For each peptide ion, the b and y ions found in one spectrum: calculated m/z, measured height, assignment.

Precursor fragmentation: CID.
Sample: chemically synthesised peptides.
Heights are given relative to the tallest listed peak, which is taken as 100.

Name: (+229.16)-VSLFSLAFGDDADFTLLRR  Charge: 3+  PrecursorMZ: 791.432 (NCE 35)
BEGIN PEAKS
279.198|1 y4^2
329.239|8 b1
331.220|1 y2
403.256|100 y6^2
416.271|3 b2
444.304|2 y3
460.769|5 y7^2
496.288|65 y8^2
529.355|9 b3
553.801|60 y9^2
557.388|3 y4
611.315|3 y10^2
639.826|4 y11^2
658.436|4 y5
676.423|11 b4
713.360|6 y12^2
748.878|7 y13^2
763.455|24 b5
805.504|10 y6
848.936|4 y15^2
876.539|11 b6
920.531|2 y7
922.471|8 y16^2
947.576|25 b7
979.013|5 y17^2
991.568|3 y8
1022.529|35 y18^2
1094.645|8 b8
1099.588|21 b18^2
1106.595|3 y9
1151.666|3 b9
1266.693|20 b10
1381.720|22 b11
1425.712|1 y12
1452.757|2 b12
1567.784|33 b13
END PEAKS

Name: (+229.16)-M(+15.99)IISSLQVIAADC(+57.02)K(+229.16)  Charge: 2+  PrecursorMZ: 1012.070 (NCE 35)
BEGIN PEAKS
376.276|15 y1
377.206|10 b1
490.290|11 b2
536.306|100 y2
603.374|18 b3
651.333|26 y3
690.406|11 b4
722.370|36 y4
777.438|12 b5
793.408|67 y5
823.971|3 y13^2
890.522|16 b6
906.492|55 y6
1005.560|4 y7
1018.580|12 b7
1117.649|35 b8
1133.619|23 y8
1230.733|25 b9
1246.703|13 y9
1301.770|14 b10
1333.735|20 y10
1372.807|7 b11
1420.767|34 y11
1487.834|22 b12
1533.851|17 y12
1646.935|9 y13
1647.865|12 b13
END PEAKS

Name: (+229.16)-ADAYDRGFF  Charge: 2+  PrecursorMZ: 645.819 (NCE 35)
BEGIN PEAKS
301.207|9 b1
313.155|3 y2
416.234|70 b2
461.235|34 b6^2
487.271|13 b3
489.746|14 b7^2
526.277|68 y4
563.280|24 b8^2
650.335|10 b4
765.362|89 b5
804.367|13 y6
875.405|100 y7
990.432|15 y8
END PEAKS

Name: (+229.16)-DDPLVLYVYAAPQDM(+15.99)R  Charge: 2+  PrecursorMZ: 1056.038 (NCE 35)
BEGIN PEAKS
322.154|11 y2
345.197|11 b1
460.224|100 b2
662.293|16 y5
670.361|11 b4
733.330|11 y6
769.429|26 b5
804.367|11 y7
882.513|21 b6
883.943|11 y15^2
967.430|21 y8
1045.577|16 b7
1144.645|26 b8
1229.562|16 y10
1307.708|11 b9
1342.646|16 y11
1378.746|21 b10
1449.783|26 b11
1651.851|53 y14
1766.878|5 y15
1789.921|16 b14
END PEAKS

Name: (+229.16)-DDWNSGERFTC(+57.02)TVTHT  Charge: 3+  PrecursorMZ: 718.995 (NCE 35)
BEGIN PEAKS
257.124|3 y2
345.197|4 b1
358.172|3 y3
460.224|15 b2
561.772|2 y9^2
595.275|2 b8^2
646.303|2 b3
654.804|3 y11^2
668.810|2 b9^2
698.320|32 y12^2
755.341|2 y13^2
760.346|2 b4
799.349|7 b11^2
819.367|1 y7
847.378|1 b5
848.381|12 y14^2
849.873|18 b12^2
899.407|34 b13^2
904.400|2 b6
905.894|3 y15^2
949.931|100 b14^2
966.435|1 y8
1033.442|3 b7
END PEAKS

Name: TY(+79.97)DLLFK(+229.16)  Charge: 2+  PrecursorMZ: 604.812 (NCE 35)
BEGIN PEAKS
345.085|7 b2
375.260|2 y4^2
376.276|44 y1
460.112|13 b3
523.344|100 y2
554.288|2 y6^2
573.196|36 b4
636.428|37 y3
686.280|45 b5
749.512|5 y4
833.348|16 b6
864.539|9 y5
END PEAKS

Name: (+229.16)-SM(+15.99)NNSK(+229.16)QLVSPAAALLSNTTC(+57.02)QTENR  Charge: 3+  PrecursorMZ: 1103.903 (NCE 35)
BEGIN PEAKS
505.222|3 y8^2
519.252|6 y4
632.840|21 b7^2
647.311|9 y5
689.382|32 b8^2
738.916|59 b9^2
782.432|53 b10^2
807.341|24 y6
825.399|9 y15^2
866.477|18 b12^2
873.926|3 y16^2
901.995|47 b13^2
908.389|21 y7
917.442|9 y17^2
937.514|76 b14^2
966.976|6 y18^2
994.056|88 b15^2
1009.437|26 y8
1023.518|9 y19^2
1050.598|100 b16^2
1087.547|6 y20^2
1094.114|18 b17^2
1123.480|38 y9
1136.613|9 b6
1151.135|18 b18^2
1201.659|18 b19^2
1210.512|82 y10
1252.183|12 b20^2
1264.672|6 b7
1266.176|6 y21^2
1323.596|56 y11
1332.198|9 b21^2
1366.714|6 y23^2
1377.756|6 b8
1396.228|15 b22^2
1423.735|9 y24^2
1436.680|32 y12
1476.824|21 b9
1497.253|6 y25^2
1507.717|35 y13
1511.273|21 b24^2
1563.856|18 b10
1568.294|15 b25^2
1578.754|32 y14
1649.791|9 y15
1746.844|50 y16
1833.876|35 y17
1932.944|9 y18
END PEAKS

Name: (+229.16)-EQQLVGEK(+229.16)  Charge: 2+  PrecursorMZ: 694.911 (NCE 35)
BEGIN PEAKS
331.208|26 y4^2
359.213|32 b1
376.276|68 y1
387.750|3 y5^2
451.779|1 y6^2
487.271|33 b2
505.318|14 y2
562.340|100 y3
615.330|56 b3
661.408|74 y4
728.414|65 b4
774.492|37 y5
827.482|78 b5
884.504|19 b6
902.551|27 y6
1013.547|58 b7
1030.609|43 y7
END PEAKS

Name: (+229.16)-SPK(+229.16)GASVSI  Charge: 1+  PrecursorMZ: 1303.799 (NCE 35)
BEGIN PEAKS
771.513|13 b3
828.534|9 b4
890.551|3 y7
899.571|20 b5
986.604|29 b6
987.604|100 y8
1085.672|45 b7
1172.704|23 b8
END PEAKS

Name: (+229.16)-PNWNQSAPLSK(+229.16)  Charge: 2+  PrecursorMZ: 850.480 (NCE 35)
BEGIN PEAKS
376.276|20 y1
441.266|12 b2
463.308|30 y2
576.392|5 y3
627.345|17 b3
673.445|100 y4
687.372|3 y10^2
741.388|24 b4
744.482|27 y5
831.514|29 y6
869.447|18 b5
956.479|31 b6
959.572|9 y7
1027.516|63 b7
1073.615|21 y8
1124.569|2 b8
1237.653|17 b9
1259.695|7 y9
1324.685|13 b10
1373.737|4 y10
END PEAKS

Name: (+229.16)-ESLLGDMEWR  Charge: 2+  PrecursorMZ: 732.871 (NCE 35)
BEGIN PEAKS
359.213|8 b1
361.198|61 y2
446.245|8 b2
490.241|1 y3
559.329|13 b3
621.281|80 y4
672.413|18 b4
793.330|11 y6
844.461|100 b6
906.414|10 y7
975.502|12 b7
1019.498|6 y8
1104.544|74 b8
1106.530|20 y9
1290.624|9 b9
END PEAKS

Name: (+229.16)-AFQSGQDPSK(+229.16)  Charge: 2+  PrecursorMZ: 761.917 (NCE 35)
BEGIN PEAKS
301.207|3 b1
376.276|11 y1
448.276|4 b2
463.308|3 y2
560.361|100 y3
576.334|7 b3
663.366|6 b4
675.387|4 y4
720.388|5 b5
848.446|5 b6
860.468|3 y6
947.500|6 y7
963.473|89 b7
1075.558|2 y8
1147.558|1 b9
1222.627|3 y9
END PEAKS